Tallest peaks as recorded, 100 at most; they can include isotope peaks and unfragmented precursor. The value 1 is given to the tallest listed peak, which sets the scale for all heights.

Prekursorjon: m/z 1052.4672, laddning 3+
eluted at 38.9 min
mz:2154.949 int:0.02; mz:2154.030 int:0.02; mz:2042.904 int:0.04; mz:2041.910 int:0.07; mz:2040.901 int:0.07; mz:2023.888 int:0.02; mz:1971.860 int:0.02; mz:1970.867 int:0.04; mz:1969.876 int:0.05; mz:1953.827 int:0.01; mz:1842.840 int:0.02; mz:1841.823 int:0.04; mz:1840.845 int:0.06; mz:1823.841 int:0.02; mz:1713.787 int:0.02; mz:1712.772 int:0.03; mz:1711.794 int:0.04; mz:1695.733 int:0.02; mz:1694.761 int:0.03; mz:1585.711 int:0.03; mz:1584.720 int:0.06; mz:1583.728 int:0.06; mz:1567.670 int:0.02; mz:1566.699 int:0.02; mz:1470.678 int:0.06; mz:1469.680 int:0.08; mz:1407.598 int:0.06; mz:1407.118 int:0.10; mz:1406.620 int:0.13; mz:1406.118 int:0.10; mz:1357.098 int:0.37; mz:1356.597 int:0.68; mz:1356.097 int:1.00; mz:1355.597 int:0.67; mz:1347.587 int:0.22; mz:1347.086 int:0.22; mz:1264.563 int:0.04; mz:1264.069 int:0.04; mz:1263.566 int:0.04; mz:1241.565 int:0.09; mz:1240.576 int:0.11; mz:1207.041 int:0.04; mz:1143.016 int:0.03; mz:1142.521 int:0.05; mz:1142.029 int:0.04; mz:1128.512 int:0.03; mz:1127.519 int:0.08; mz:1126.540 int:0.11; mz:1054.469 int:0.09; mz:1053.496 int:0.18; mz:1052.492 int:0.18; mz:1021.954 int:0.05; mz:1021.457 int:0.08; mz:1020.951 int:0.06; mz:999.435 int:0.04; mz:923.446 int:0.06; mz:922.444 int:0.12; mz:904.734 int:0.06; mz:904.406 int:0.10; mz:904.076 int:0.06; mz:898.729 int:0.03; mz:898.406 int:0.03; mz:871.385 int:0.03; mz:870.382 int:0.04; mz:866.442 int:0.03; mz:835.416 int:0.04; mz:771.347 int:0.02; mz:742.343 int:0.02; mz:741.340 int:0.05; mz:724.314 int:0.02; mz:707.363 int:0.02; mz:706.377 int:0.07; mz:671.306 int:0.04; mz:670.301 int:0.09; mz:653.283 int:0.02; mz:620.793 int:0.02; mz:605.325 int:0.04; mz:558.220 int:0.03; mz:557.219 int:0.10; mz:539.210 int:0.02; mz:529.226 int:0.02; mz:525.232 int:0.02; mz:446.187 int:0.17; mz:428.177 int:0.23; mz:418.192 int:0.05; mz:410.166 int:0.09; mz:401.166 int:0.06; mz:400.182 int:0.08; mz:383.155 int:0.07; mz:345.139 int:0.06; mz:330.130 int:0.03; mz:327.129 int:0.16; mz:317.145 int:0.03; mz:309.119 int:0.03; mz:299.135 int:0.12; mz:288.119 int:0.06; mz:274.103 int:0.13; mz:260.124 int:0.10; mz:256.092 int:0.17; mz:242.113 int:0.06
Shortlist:
* GESATPSNEEIAEEQNGTANGFSETNSKEK, 0.99
PTMs: none
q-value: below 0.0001
Fragment matches: 242.11 = internal SAT-H2O; 256.09 = b3-H2O+; 260.12 = internal SAT; 274.10 = b3+; 288.12 = internal ESA; 299.14 = internal PSN; 317.15 = a4+; 327.13 = b4-H2O+; 330.13 = internal AEE; 345.14 = b4+; 400.18 = internal TPSN; 418.19 = a5+; 428.18 = b5-H2O+; 446.19 = b5+; 525.23 = b6-H2O+; 557.22 = internal PSNEE; 558.22 = internal PSNEE isotope; 605.33 = y5+; 620.79 = y11++; 670.30 = internal PSNEEI; 671.31 = internal PSNEEI isotope; 706.38 = y6+; 835.42 = y7+; 922.44 = y8+; 923.45 = y8+ isotope; 1020.95 = y19++; 1021.46 = y19++ isotope; 1021.95 = y19++ 2nd isotope; 1126.54 = y10+; 1142.03 = y21++; 1142.52 = y21++ isotope; 1143.02 = y21++ 2nd isotope; 1240.58 = y11+; 1263.57 = y23++; 1264.07 = y23++ isotope; 1264.56 = y23++ 2nd isotope; 1347.09 = y25-NH3++; 1347.59 = y25-NH3++ isotope; 1355.60 = y25++; 1356.10 = y25++ isotope; 1356.60 = y25++ 2nd isotope; 1357.10 = y25++ 3rd isotope; 1406.12 = y26++; 1406.62 = y26++ isotope; 1407.12 = y26++ 2nd isotope; 1469.68 = y14+; 1470.68 = y14+ isotope; 1566.70 = y15-NH3+; 1583.73 = y15+; 1584.72 = y15+ isotope; 1585.71 = y15+ 2nd isotope; 1694.76 = y16-NH3+; 1711.79 = y16+; 1840.85 = y17+; 1969.88 = y18+; 1970.87 = y18+ isotope; 1971.86 = y18+ 2nd isotope; 2023.89 = y19-NH3+; 2040.90 = y19+; 2041.91 = y19+ isotope; 2042.90 = y19+ 2nd isotope; 2154.03 = y20+

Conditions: Sample source (organism): Mus musculus. Conditions of this sample: material: nuclear extract; extract: GFP-trap immunoprecipitate. Digestion enzyme: trypsin. Acquired on Q Exactive HF-X with HCD.